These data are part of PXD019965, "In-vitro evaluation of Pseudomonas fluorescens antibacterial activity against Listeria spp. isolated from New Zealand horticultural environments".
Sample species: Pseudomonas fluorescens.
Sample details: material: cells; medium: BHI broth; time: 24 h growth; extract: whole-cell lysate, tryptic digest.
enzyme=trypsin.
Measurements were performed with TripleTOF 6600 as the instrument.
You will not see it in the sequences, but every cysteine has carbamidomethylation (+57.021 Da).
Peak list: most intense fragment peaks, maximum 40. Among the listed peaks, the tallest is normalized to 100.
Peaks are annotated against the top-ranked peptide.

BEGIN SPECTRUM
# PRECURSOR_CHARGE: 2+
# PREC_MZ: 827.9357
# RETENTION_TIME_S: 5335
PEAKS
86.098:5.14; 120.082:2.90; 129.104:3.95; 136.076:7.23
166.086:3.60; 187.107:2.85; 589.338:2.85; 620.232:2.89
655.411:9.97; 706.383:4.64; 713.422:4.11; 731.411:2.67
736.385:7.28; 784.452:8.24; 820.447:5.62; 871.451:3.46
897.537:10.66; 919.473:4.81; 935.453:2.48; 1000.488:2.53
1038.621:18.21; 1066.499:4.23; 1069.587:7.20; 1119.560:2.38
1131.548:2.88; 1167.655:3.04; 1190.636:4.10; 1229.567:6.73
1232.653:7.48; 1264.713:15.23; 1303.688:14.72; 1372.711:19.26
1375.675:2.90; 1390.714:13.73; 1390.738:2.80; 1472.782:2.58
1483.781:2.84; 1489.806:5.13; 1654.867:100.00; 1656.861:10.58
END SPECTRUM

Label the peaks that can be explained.
166.086 -> y1 +F | 655.411 -> b6 | 784.452 -> b7 +E | 897.537 -> b8 +L | 1069.587 -> b10 +GD | 1232.653 -> b11 +Y | 1303.688 -> b12 +A | 1390.714 -> b13 +S | 1489.806 -> b14 +V | 1372.711 -> b13-H2O | 1472.782 -> b14-NH3 | 736.385 -> b14-H2O^2 | 1654.867 -> p | 86.098 -> immonium L/I | 120.082 -> immonium F | 136.076 -> immonium Y

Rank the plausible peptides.
IKSVQVELGDYASVF (99%)

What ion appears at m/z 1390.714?
m/z 1390.714 is due to b13, that is, the first 13 residues (IKSVQVELGDYAS), charge 1+.

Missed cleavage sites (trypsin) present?
1 found, after K2.

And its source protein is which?
Betaine aldehyde dehydrogenase (betB, C3K3D2), residues 476 to 490.